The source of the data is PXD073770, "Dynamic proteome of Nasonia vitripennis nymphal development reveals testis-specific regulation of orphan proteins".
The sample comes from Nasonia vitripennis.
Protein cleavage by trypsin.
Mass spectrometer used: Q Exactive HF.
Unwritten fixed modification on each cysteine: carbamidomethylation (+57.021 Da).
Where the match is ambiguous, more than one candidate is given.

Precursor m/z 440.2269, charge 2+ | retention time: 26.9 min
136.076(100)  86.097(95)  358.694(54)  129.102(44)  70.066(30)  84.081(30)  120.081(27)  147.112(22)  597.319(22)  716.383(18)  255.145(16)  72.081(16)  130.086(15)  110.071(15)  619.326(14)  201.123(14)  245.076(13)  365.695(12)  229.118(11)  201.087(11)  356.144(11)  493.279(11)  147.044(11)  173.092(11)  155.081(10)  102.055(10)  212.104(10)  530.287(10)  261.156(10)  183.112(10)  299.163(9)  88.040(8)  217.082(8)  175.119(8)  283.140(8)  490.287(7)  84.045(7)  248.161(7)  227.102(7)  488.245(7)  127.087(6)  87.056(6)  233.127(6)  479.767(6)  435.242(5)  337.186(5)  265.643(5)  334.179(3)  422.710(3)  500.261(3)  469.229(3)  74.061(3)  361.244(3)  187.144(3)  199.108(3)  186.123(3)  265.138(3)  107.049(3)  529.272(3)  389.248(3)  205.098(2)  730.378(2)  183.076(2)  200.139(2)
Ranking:
* YPEELTK (low, 50%)
* YPEEITK (low, 50%)
Fragment annotation under the best match:
ion	m/z
y1	147.112
y2	248.161
y3	361.244
y4	490.287
y5	619.326
y6	716.383
y6^2	358.694
y1-18	129.102
y1-17	130.086
a2	233.127
internal PE-28	199.108
internal PE	227.102
internal PEE	356.144
internal PEEL	469.229
immonium P	70.066
immonium T	74.061
immonium E-18	84.045
immonium K-17	84.081
immonium L/I	86.097
immonium E	102.055
immonium Y	136.076